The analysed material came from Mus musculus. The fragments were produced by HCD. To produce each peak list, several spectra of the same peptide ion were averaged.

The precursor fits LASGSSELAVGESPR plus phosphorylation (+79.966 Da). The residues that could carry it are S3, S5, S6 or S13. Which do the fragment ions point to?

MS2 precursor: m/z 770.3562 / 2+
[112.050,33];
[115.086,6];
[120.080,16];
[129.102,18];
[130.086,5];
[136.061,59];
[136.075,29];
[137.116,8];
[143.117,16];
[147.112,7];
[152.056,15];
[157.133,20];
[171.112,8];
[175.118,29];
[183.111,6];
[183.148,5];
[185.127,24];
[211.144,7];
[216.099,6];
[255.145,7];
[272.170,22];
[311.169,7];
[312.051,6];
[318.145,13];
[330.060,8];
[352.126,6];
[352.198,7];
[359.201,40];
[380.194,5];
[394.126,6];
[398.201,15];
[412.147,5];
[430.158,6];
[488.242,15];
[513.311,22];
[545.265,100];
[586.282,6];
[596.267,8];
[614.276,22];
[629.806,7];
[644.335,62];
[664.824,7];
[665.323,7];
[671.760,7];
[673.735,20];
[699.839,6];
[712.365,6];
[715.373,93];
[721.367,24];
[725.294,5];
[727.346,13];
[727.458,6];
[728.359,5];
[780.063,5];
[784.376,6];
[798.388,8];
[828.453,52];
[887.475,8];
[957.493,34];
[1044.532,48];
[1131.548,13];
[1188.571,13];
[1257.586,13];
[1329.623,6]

The modification is located at S3, i.e. LAS[Phospho]GSSELAVGESPR. The assignment to S3 agrees with b3 at 352.126, y11 at 1131.548 and y12 at 1188.571, while the assignment to S5 does not. The ions y10 at 1044.532, y11 at 1131.548 and y12 at 1188.571 fit S3 and not S6. The ions y5 at 545.265, y6 at 644.335 and y7 at 715.373 fit S3 and not S13.

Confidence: confident
Assigned peaks: y1 175.12, y2 272.17, y3 359.20, y4 488.24, y5 545.27, y6 644.34, y7 715.37, y8 828.45, y9 957.49, y10 1044.53, y11 1131.55, y12 1188.57, b2 185.13, b3 352.13, y2-NH3 255.15, y12-NH3²⁺ 586.28, y13-H3PO4 1257.59, y14-H3PO4²⁺ 664.82, b4-H3PO4 311.17, b5-H3PO4 398.20, b7-H3PO4 614.28, b9-H3PO4 798.39, a2 157.13, precursor-H3PO4²⁺ 721.37, internal-AV-CO 143.12, internal-AV 171.11, y14-H3PO4²⁺ iso1 665.32